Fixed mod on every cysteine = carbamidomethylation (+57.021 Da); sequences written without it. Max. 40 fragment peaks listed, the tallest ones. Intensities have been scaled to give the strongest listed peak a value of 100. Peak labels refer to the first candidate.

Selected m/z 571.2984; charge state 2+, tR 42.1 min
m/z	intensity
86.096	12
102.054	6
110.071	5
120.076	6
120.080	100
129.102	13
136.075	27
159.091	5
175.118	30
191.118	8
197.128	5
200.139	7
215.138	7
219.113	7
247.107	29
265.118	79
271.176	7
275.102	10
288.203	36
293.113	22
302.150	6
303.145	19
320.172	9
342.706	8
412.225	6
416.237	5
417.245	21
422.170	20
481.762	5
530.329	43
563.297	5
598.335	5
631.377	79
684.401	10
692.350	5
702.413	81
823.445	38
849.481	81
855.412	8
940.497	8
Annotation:
86.096  imm. L/I
102.054  a1
120.080  imm. F
136.075  imm. Y
175.118  y1
191.118  int FA-CO
197.128  int TL-H2O
215.138  int TL
219.113  int FA
265.118  a2
271.176  y2-NH3
275.102  b2-H2O
288.203  y2
293.113  b2
342.706  y6-H2O^2
416.237  y7-H2O^2
417.245  y3
422.170  b3-H2O
530.329  y4
631.377  y5
684.401  y6-H2O
702.413  y6
849.481  y7
Top hit: EYFATLELR
ID confidence: 99%
Elemental formula: C53H80N12O16
Calculated mass: 1140.5815 Da
Mass error: +0.6 ppm
Matched intensity: 80%
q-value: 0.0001
Observed mass: 1140.582 Da
Residues whose order the peaks leave open: E1-Y2
Looks chimeric with: YRPQFYLR (2+, m/z 571.81): b2 320.172, y4 598.335, b5 692.350, y6 823.445, b6 855.412

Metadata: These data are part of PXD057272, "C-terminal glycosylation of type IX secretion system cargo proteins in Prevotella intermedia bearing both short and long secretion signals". This sample is of Prevotella intermedia ATCC 25611 = DSM 20706 origin. Recorded for this sample: strain: ATCC 25611; medium: brain-heart infusion and tryptic soy broth with hemin, vitamin K and cysteine; time: 24 h growth. Proteolytic enzyme: trypsin. Instrument for these spectra: Orbitrap Fusion Lumos.